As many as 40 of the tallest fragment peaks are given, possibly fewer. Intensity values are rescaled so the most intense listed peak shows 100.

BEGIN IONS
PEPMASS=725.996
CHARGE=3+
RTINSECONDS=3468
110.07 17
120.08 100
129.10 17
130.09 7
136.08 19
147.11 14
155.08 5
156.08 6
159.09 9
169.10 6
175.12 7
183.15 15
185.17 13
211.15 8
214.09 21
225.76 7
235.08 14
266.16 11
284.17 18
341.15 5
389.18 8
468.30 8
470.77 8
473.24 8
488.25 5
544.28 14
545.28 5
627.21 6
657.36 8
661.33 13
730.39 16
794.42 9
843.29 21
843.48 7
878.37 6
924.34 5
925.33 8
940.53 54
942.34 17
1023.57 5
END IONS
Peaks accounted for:
mz,ion
147.11,y1
284.17,y2
468.30,y4
730.39,y6
843.48,y7
940.53,y8
470.77,y8^2
544.28,y9^2
235.08,b2
627.21,b5
843.29,b7
942.34,b8
129.10,y1-H2O
130.09,y1-NH3
266.16,y2-H2O
924.34,b8-H2O
925.33,b8-NH3
183.15,int(PL-CO)
211.15,int(PL)
473.24,int(PLFD)
657.36,int(PLFDAI)
110.07,Imm-H
120.08,Imm-F
136.08,Imm-Y
Top hit: M[Oxidation]SNYDTDVFM[Oxidation]PLFDAIHK
Conf.: 0.99
Modifications: oxidation on M1 and oxidation on M10
Monoisotopic mass: 2174.9653 Da
Cleavages seen: 11 of 17
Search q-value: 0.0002

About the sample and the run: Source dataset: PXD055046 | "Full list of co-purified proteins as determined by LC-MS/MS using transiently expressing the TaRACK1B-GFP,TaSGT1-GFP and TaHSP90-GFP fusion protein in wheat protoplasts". Sampled organism(s): Triticum aestivum. Sample conditions: material: protoplasts; genotype: transient expression of TaSGT1-GFP; treatment: bait TaSGT1-GFP; time: 16 h after transfection; extract: immunoprecipitation eluate. Proteins were subjected to digestion with trypsin. The spectra were recorded with HCD fragmentation.